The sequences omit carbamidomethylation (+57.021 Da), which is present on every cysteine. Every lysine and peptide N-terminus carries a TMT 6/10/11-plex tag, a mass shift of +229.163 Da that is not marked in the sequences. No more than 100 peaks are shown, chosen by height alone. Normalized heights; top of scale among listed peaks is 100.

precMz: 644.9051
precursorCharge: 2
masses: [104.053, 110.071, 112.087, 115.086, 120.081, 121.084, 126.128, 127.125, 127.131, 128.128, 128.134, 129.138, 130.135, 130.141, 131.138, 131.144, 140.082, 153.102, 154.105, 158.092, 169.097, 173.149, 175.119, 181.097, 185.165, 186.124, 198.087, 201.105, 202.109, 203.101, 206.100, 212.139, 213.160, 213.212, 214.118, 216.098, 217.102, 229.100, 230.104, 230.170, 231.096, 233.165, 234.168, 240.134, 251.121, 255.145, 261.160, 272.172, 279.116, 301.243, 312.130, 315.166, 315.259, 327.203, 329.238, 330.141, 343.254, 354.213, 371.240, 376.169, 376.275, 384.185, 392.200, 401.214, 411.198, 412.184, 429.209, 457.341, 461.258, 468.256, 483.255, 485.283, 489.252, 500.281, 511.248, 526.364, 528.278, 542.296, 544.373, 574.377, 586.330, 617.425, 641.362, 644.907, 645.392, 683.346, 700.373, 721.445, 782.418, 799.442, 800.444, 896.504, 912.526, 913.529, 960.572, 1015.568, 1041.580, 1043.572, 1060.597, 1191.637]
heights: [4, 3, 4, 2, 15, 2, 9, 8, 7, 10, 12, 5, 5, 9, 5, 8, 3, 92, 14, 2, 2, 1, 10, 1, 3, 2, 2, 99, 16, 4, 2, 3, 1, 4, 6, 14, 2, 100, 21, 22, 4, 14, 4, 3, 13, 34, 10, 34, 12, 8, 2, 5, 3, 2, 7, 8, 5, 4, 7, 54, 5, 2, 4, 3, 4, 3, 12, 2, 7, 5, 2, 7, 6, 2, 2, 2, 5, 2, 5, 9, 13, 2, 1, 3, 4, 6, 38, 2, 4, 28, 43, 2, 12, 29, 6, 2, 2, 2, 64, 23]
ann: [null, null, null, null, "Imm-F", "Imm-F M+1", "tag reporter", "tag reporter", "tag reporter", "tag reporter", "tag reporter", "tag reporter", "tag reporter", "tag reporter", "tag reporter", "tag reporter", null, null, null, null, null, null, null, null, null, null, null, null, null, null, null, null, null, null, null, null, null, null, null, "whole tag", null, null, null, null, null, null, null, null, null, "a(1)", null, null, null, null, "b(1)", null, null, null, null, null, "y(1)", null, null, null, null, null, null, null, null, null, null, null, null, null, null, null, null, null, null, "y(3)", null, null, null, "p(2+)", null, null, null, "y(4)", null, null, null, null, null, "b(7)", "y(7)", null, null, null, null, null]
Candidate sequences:
1) VPAAFPTK	0.90
Mods: only the fixed ones; Chemical formula: C56[13C]8H103N11[15N]2O14; Mass error: -0.0 ppm; Intensity explained: 16%; Backbone bonds with an ion: 4 of 7; Source protein: Protein FAM83H (FAM83H, Q6ZRV2); Protein positions: 632-639; Protein's organism: Homo sapiens; Stretches of unproven order: P2-A4, P6-T7

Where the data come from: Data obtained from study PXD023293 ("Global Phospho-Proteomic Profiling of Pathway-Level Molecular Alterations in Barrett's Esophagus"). This sample is of Homo sapiens origin. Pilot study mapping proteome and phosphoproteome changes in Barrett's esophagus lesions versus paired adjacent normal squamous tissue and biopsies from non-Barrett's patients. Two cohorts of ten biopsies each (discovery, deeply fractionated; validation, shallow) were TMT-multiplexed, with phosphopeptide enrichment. The sample: material: esophageal biopsy; multiplexed: Barrett's esophagus, paired adjacent normal and non-Barrett's control biopsies. Digest: trypsin. Instrument: Q Exactive HF-X. Note that fragments of known charge are reported as if singly charged.